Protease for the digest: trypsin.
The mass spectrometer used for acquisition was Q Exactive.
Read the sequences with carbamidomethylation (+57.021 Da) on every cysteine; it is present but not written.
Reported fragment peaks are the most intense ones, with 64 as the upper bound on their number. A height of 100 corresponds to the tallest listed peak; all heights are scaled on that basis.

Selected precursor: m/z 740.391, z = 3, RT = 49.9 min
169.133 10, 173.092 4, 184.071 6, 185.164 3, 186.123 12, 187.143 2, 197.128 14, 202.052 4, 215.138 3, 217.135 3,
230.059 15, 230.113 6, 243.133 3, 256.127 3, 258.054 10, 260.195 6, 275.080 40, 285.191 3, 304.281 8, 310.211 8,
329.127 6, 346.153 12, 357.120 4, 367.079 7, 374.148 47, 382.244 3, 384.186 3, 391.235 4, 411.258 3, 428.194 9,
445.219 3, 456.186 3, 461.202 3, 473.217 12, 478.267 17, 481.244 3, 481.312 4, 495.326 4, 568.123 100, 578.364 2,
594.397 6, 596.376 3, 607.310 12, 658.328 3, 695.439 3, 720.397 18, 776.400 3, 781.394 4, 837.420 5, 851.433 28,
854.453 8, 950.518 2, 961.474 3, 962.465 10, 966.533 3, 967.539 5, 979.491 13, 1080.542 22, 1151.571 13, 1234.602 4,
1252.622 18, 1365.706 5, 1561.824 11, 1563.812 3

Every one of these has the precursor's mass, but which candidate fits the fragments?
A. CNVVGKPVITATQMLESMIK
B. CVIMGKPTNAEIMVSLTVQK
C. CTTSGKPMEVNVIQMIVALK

Answer: A (CNVVGKPVITATQMLESMIK). For the b and y ions, the match counts are 18 for A, 0 for B and 1 for C.

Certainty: 99%
Labelled peaks: internal-PV-CO 169.133 | internal-TA 173.092 | internal-GK 186.123 | internal-IT-CO 187.143 | internal-PV 197.128 | internal-IT 215.138 | internal-TQ 230.113 | internal-LE 243.133 | b2-NH3 258.054 | y2 260.195 | b2 275.080 | internal-VGK 285.191 | internal-PVI 310.211 | a3 346.153 | b3-NH3 357.120 | b3 374.148 | internal-VGKP 382.244 | y3 391.235 | internal-PVIT 411.258 | a4 445.219 | b4-NH3 456.186 | internal-MLES 461.202 | b4 473.217 | y4 478.267 | y8-H2O^2 481.244 | y5 607.310 | b6 658.328 | y6 720.397 | b8-NH3 837.420 | y7 851.433 | b8 854.453 | y8-H2O 961.474 | y8-NH3 962.465 | b9 967.539 | y8 979.491 | y9 1080.542 | y10 1151.571 | y11-H2O 1234.602 | y11 1252.622 | y12 1365.706 | y14 1561.824